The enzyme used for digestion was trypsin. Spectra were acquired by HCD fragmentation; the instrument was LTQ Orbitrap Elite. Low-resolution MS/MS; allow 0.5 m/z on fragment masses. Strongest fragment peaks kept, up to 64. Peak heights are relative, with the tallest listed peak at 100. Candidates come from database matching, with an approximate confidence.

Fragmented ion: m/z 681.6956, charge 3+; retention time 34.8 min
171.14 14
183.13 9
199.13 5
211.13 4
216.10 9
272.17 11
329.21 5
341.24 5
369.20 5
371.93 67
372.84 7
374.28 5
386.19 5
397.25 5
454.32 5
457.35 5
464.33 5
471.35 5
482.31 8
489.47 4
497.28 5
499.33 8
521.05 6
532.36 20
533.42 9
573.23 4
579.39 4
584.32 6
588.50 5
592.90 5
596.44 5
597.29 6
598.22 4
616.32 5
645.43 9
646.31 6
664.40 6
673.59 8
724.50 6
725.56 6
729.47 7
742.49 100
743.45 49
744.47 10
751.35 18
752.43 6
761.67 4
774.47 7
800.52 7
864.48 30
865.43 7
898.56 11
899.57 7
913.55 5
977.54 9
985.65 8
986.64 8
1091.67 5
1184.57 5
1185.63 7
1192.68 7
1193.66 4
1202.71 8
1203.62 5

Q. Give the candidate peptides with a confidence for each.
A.
  GLTSEQLSNQSGVPIGTLNK [0.99]

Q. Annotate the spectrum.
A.
b2+: 171.14
b3+: 272.17
b4-H2O+: 341.24
y7++: 371.93
y3+: 374.28
y4-H2O+: 457.35
y5+: 532.36
y5+ iso1: 533.42
b6+: 616.32
y6+: 645.43
y7-H2O+: 724.50
b7+: 729.47
y7+: 742.49
y7+ iso1: 743.45
y9+: 898.56
y9+ iso1: 899.57
b9-NH3+: 913.55
y10+: 985.65
b12-H2O+: 1184.57
b12+: 1202.71
b12+ iso1: 1203.62